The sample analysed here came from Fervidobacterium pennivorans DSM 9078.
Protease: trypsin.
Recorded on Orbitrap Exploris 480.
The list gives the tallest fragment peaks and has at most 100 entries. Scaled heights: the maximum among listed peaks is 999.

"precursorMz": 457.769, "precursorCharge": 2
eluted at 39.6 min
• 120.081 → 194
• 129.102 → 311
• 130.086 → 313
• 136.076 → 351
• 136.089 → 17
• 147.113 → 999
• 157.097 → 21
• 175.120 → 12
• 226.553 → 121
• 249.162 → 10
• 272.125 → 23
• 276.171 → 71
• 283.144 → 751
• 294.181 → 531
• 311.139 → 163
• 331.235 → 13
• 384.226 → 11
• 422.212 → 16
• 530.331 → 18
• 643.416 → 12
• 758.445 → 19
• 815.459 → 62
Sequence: VGDLAQAIK - 99%
Monoisotopic mass: 913.5233 Da
Intensity explained: 45%
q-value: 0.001
Species: Fervidobacterium pennivorans
Residues whose order the peaks leave open: A5-Q6, A7-I8
Annotated peaks:
mz,ion
147.113,y1
331.235,y3
530.331,y5
643.416,y6
758.445,y7
815.459,y8
157.097,b2
272.125,b3
130.086,y1-NH3
129.102,a2
384.226,internal-LAQA